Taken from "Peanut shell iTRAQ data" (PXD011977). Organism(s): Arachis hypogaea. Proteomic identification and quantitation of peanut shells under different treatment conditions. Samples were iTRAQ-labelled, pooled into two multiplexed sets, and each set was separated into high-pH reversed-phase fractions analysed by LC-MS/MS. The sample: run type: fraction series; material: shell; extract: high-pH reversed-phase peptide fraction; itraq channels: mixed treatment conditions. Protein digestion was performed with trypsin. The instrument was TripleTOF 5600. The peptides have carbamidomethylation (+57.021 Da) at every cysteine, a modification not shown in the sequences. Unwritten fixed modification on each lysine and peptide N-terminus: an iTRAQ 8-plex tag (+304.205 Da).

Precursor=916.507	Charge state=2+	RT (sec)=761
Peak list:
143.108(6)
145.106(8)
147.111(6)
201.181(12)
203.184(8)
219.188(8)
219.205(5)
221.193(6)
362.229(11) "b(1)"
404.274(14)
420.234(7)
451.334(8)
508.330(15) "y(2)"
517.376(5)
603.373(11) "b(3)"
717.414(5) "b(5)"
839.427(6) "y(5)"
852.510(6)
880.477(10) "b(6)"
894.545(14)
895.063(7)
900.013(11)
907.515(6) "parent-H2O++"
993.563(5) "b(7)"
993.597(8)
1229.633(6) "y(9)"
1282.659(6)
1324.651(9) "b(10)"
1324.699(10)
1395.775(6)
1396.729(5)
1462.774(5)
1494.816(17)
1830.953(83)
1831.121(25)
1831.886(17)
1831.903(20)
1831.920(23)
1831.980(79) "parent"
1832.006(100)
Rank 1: GLQGGYISEDGK, probability 0.90
Mods: only the fixed ones
Formula: C66[13C]14H130N20[15N]2O26
Monoisotopic mass: 1830.9937 Da
Matched intensity: 26%
From protein: MICOS complex subunit MIC60 (Ahy_B03g063449, A0A444ZX73)
Organism: Arachis hypogaea
Stretches of unproven order: L2-Q3, S8-D10, G11-K12